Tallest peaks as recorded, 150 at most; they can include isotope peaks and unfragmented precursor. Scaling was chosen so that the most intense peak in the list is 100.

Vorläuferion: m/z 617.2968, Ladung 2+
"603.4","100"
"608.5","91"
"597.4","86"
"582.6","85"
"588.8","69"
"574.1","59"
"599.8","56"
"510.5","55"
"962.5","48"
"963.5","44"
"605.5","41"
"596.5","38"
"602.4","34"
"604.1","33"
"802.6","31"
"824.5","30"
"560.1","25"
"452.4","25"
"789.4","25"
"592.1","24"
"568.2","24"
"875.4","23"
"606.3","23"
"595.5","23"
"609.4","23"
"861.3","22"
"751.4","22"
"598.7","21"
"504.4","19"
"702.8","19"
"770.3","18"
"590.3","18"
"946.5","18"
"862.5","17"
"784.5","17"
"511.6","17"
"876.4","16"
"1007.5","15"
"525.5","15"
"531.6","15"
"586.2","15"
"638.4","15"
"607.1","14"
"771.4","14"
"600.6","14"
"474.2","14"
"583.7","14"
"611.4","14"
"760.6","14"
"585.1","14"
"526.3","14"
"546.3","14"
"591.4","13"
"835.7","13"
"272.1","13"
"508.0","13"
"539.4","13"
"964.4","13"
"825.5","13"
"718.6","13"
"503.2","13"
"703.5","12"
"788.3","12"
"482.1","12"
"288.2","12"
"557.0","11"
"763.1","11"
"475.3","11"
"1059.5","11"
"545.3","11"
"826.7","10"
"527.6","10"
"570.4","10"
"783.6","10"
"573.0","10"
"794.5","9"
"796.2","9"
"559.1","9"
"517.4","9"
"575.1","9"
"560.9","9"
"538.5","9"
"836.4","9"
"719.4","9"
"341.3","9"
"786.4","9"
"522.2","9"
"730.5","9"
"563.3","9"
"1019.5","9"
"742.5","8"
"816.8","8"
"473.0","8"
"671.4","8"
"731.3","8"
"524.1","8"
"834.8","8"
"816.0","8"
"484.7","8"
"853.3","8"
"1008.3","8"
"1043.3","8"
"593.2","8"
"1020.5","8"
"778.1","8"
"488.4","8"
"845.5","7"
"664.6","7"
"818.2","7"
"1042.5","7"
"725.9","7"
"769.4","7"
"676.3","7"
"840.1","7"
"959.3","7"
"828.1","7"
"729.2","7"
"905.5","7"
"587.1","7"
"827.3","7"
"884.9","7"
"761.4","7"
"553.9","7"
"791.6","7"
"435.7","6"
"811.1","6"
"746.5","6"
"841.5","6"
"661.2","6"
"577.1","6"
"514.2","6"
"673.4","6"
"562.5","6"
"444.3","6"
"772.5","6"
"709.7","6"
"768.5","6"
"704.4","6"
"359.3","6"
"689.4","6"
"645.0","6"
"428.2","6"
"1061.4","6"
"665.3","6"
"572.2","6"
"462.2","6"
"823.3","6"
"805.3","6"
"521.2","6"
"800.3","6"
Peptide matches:
- DGVSSNEAWIR	90%
Mods: none; Elemental formula: C52H80N16O19; Bond coverage: 8 of 10
Matched peaks:
288.2  y(2)
474.2  y(3)
545.3  y(4)
788.3  y(6)
875.4  y(7)
962.5  y(8)
272.1  b(3)
560.1  b(6)
689.4  b(7)
946.5  b(9)
1059.5  b(10)
428.2  b(5)-H2O
608.5  parent-H2O^2
560.9  b(6) M+1
876.4  y(7) M+1

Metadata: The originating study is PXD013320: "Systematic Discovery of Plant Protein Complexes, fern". Sample species: Ceratopteris richardii. Recorded for this sample: run type: fraction series; material: frond extract; extract: native extract, size exclusion chromatography. Digestion protease: trypsin. Run on Orbitrap Fusion. MS2 resolution: low (0.5 m/z tolerance).